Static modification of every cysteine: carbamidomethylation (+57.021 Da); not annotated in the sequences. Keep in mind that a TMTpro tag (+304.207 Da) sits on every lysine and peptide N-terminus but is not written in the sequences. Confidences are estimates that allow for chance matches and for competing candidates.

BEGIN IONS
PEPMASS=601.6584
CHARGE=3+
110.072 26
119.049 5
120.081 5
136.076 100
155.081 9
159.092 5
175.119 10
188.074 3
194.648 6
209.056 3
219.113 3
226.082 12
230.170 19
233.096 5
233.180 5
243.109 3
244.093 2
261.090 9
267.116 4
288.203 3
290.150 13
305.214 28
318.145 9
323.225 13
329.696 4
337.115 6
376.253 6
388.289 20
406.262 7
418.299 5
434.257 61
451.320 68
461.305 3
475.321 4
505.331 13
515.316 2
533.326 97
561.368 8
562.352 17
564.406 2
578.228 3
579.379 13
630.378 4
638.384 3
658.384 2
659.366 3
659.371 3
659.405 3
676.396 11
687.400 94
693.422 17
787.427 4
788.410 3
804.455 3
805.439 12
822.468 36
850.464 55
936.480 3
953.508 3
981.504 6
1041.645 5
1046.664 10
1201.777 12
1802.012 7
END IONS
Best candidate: EVPGYMENQK
Conf.: firm
Elemental formula: C67[13C]14H129N15[15N]4O24S
Precursor error: +0.2 ppm
Share of listed intensity explained: 76%
Bonds covered: 9 of 9
From protein: Protein S100-A10 (S100A10, A0A9F2QC61)
Residues: 38-47
Organism: Python bivittatus
Order not fixed by the main ion series: none
Labelled peaks: immonium Y = 136.076; internal PG = 155.081; internal EN-H2O = 226.082; internal ME-CO = 233.096; internal NQ = 243.109; internal EN = 244.093; internal ME = 261.090; cleaved tag = 305.214; internal PGY = 318.145; a1+ = 406.262; b1+ = 434.257; y1+ = 451.320; a2+ = 505.331; b2-H2O+ = 515.316; b2+ = 533.326; y2-H2O+ = 561.368; y2-NH3+ = 562.352; internal PGYME = 578.228; y2+ = 579.379; b3+ = 630.378; a4+ = 659.405; y3-NH3+ = 676.396; b4+ = 687.400; y3+ = 693.422; y4-H2O+ = 804.455; y4-NH3+ = 805.439; y4+ = 822.468; b5+ = 850.464; y5-NH3+ = 936.480; y5+ = 953.508; b6+ = 981.504

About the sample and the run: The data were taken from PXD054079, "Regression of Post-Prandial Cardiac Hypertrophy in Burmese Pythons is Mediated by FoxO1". Organism of origin: Python bivittatus. The protease here was trypsin. The mass spectrometer used for acquisition was Q Exactive HF-X. Processing: isotope clusters collapsed and converted to charge 1; other peaks left as measured.